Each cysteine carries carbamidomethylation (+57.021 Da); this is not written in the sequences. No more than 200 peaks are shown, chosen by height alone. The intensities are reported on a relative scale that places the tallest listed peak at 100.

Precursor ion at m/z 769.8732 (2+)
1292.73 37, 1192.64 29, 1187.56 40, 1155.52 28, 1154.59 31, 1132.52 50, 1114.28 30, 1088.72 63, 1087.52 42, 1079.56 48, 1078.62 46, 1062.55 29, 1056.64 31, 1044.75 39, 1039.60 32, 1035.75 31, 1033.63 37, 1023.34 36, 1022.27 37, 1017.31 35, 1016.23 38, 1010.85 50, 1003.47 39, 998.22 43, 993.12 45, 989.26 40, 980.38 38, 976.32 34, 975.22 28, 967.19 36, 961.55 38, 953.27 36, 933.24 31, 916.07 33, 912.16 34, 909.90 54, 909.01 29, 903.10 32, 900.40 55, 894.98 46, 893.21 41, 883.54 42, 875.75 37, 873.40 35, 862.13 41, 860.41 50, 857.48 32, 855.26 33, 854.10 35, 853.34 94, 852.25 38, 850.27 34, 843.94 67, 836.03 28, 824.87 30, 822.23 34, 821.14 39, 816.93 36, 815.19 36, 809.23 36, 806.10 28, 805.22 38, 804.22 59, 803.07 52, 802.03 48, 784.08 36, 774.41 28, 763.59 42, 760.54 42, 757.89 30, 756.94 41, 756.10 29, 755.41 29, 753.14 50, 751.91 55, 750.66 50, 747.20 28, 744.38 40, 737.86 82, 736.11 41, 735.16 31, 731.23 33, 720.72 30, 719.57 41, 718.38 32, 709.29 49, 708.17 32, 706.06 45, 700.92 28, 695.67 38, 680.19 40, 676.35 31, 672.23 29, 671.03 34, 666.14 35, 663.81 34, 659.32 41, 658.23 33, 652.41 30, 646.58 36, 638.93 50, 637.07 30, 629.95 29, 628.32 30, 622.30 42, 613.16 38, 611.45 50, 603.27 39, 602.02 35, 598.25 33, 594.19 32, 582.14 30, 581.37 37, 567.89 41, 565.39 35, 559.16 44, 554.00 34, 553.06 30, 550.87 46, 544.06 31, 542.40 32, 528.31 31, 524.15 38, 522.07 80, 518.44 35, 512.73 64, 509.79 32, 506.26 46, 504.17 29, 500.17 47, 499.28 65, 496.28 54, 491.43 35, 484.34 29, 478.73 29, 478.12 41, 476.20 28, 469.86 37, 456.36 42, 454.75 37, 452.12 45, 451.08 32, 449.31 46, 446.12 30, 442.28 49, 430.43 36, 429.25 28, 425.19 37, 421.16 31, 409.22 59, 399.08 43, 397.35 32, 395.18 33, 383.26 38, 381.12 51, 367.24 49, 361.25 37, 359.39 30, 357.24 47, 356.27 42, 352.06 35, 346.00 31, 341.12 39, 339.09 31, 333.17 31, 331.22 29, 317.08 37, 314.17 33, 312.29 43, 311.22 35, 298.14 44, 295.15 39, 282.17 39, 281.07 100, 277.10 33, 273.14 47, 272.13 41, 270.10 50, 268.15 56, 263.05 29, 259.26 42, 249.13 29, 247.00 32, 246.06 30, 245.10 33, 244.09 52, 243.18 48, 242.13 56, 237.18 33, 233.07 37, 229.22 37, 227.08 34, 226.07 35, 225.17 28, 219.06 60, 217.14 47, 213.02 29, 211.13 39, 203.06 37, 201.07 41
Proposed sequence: LKPLTLAYDGDADM(+15.99) [95%]
Modified residues: oxidation on M14; Calculated mass: 1537.7334 Da; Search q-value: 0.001; Source protein: Thrombospondin type-1 domain-containing protein 7A (THSD7A, Q9UPZ6); Position in protein: 1644-1657; Measured neutral mass: 1537.732 Da; Residues the ladder does not order: L1-K2, T5-L6, Y8-D9, G10-D11, D13-M14
Matched peaks: [(225.17, "b2-NH3+"), (242.13, "b2+"), (263.05, "y2-H2O+"), (281.07, "y2+"), (311.22, "a3+"), (339.09, "b3+"), (352.06, "y3+"), (524.15, "y5+"), (629.95, "b12++"), (802.03, "y7+"), (873.40, "y8+"), (1087.52, "y10+"), (1187.56, "b11+")]

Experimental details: The sample was sourced from Homo sapiens. The proteins had been digested by trypsin. Analysis was carried out on Orbitrap Fusion Lumos. MS2 resolution: low (0.5 m/z tolerance).